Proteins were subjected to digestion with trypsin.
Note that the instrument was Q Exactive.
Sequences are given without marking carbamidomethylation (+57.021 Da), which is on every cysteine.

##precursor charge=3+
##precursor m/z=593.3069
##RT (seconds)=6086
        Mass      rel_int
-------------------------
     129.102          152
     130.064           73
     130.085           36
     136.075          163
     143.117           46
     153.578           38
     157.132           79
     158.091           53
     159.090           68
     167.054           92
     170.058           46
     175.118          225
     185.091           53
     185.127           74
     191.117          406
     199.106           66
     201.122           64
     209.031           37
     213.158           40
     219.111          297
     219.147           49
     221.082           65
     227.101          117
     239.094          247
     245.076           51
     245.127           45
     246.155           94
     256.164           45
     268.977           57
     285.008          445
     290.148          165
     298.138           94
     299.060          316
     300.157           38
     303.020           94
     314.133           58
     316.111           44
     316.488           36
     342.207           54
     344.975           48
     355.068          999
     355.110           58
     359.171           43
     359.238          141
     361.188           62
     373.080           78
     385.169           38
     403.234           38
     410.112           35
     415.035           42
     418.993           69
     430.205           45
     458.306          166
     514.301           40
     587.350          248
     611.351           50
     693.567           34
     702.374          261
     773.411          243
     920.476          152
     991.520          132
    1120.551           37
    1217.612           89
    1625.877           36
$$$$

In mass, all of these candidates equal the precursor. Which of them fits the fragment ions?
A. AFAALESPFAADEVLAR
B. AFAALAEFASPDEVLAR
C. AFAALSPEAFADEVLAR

Option C: AFAALSPEAFADEVLAR.

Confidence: secure, 99%
Marked peaks:
y1-NH3 158.091
y1 175.118
a2 191.117
b2 219.111
y2 246.155
internal AAL 256.164
b3 290.148
internal PEA 298.138
internal SPE 314.133
internal ADE 316.111
y3 359.238
b4 361.188
internal SPEA 385.169
internal FAAL 403.234
y4 458.306
y5 587.350
y6 702.374
y7 773.411
y8 920.476
y9 991.520
y10 1120.551
y11 1217.612